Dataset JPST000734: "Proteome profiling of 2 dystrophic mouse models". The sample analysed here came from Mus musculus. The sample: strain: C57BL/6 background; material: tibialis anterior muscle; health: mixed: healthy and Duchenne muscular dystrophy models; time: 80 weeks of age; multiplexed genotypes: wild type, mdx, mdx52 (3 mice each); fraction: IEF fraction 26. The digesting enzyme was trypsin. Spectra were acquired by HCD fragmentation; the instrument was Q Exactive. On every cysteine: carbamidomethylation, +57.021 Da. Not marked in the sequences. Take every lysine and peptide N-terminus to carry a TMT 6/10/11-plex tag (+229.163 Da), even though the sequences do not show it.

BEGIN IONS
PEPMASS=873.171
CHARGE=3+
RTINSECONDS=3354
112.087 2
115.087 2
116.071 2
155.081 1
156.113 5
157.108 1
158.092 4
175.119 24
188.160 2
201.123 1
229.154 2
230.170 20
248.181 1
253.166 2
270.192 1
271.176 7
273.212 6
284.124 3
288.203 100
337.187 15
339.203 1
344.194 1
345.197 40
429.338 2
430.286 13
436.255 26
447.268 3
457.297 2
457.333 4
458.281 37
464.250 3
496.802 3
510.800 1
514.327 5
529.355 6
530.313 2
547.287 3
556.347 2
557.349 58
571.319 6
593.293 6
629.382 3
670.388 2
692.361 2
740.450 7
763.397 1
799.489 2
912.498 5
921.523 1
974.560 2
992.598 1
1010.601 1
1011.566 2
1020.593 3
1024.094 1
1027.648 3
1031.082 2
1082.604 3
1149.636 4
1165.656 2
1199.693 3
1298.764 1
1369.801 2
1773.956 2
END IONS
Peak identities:
112.087 imm. R-NH3
155.081 internal PG
157.108 y1-H2O+
158.092 y1-NH3+
175.119 y1+
230.170 intact tag
270.192 y2-H2O+
271.176 y2-NH3+
284.124 internal PAD
288.203 y2+
345.197 b1+
429.338 internal KV-CO
430.286 a2+
457.333 internal KV
458.281 b2+
464.250 internal PGD[Dehydrated]IV
514.327 y7++
529.355 a3+
530.313 internal GDK
557.349 b3+
571.319 y5+
593.293 internal PGD[Dehydrated]IVE
629.382 internal VGDK
670.388 y6+
921.523 b7+
974.560 b15++
992.598 a8+
1020.593 b8+
1024.094 b16++
1027.648 y7+
1031.082 y18++
1149.636 b9+
1165.656 b19++
1199.693 y9+
1298.764 y10+
1369.801 y11+
Assignment: DIVPGD[Dehydrated]IVEVAVGDKVPADIR (confidence 45%); else DIVPGD[Dehydrated]IVEVAVGDKVPADLR (confidence 45%)
Leucine and isoleucine cannot be told apart here.